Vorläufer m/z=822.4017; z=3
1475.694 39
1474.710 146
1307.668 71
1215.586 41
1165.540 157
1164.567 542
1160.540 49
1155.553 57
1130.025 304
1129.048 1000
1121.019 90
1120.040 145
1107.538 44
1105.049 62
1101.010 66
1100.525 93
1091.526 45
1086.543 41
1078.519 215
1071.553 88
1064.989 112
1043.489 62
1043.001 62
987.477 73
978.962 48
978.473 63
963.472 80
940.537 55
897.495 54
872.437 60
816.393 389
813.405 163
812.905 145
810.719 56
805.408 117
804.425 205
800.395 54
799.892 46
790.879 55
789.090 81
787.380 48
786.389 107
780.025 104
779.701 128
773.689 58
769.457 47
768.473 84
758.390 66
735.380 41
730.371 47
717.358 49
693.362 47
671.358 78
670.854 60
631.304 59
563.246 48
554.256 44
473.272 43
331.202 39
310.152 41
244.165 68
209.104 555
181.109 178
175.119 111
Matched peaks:
m/z 671.358: y6
m/z 940.537: y8 +RI
m/z 670.854: y11²⁺ +ERD
m/z 735.380: y12²⁺ +E
m/z 799.892: y13²⁺ +E
m/z 978.473: y16²⁺ +EVE
m/z 1043.001: y17²⁺ +E
m/z 1078.519: y18²⁺ +A
m/z 1129.048: y19²⁺ +T
m/z 1164.567: y20²⁺ +A
m/z 209.104: b2 +HA
m/z 310.152: b3 +T
m/z 563.246: b10²⁺
m/z 1120.040: y19-H2O²⁺
m/z 1155.553: y20-H2O²⁺
m/z 181.109: a2
m/z 816.393: precursor-H2O³⁺
m/z 800.395: y13²⁺ isotope
Plausible peptides: {"HATAEEVEEEERDRIPGPVC[Propionamide]K": "tentative, 55%"}
Precursor neutral mass: 2464.183 Da

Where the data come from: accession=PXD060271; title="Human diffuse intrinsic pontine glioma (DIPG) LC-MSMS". Sample origin: Homo sapiens. The digestion used trypsin. These are HCD spectra acquired on Q Exactive HF.